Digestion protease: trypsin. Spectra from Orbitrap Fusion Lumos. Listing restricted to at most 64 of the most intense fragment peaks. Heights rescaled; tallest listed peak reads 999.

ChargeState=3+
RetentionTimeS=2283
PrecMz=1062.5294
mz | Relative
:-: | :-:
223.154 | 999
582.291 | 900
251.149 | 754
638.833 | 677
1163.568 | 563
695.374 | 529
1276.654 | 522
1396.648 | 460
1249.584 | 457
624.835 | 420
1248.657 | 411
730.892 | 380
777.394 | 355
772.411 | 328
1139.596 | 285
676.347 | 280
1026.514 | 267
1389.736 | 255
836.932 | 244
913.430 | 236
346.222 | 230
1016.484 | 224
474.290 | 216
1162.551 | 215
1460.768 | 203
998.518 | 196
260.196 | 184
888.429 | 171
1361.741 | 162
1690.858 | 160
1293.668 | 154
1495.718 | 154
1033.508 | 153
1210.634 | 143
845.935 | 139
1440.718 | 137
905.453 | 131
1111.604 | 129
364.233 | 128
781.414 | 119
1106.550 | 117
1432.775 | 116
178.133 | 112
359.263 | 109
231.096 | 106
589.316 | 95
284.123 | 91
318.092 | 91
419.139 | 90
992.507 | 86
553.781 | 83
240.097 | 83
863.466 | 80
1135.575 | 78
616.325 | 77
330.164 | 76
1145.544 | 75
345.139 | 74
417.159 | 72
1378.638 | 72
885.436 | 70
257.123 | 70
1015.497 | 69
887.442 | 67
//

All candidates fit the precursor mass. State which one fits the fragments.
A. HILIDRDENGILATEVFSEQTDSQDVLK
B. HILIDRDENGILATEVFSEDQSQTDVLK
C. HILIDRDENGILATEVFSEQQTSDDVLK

C.

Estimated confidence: 99%
Ions assigned: y2 260.196 | y3 359.263 | y4 474.290 | y5 589.316 | y6 676.347 | y7 777.394 | y8 905.453 | y9 1033.508 | y10 1162.551 | y11 1249.584 | y12 1396.648 | y13 1495.718 | b2 251.149 | b3 364.233 | b7 863.466 | b8 992.507 | b9 1106.550 | b9++ 553.781 | b10 1163.568 | b10++ 582.291 | b11 1276.654 | b11++ 638.833 | b12 1389.736 | b12++ 695.374 | b13 1460.768 | b13++ 730.892 | b14++ 781.414 | b15 1690.858 | b15++ 845.935 | y6-NH3++ 330.164 | y8-H2O 887.442 | y8-NH3 888.429 | y9-H2O 1015.497 | y9-NH3 1016.484 | y12-H2O 1378.638 | b3-H2O 346.222 | b14-H2O++ 772.411 | b15-H2O++ 836.932 | a2 223.154 | a10 1135.575 | a11 1248.657 | a12 1361.741 | a13 1432.775 | int TE 231.096 | int QQ 257.123 | int SDD 318.092 | int SEQ 345.139 | int SDDV 417.159 | int TSDD 419.139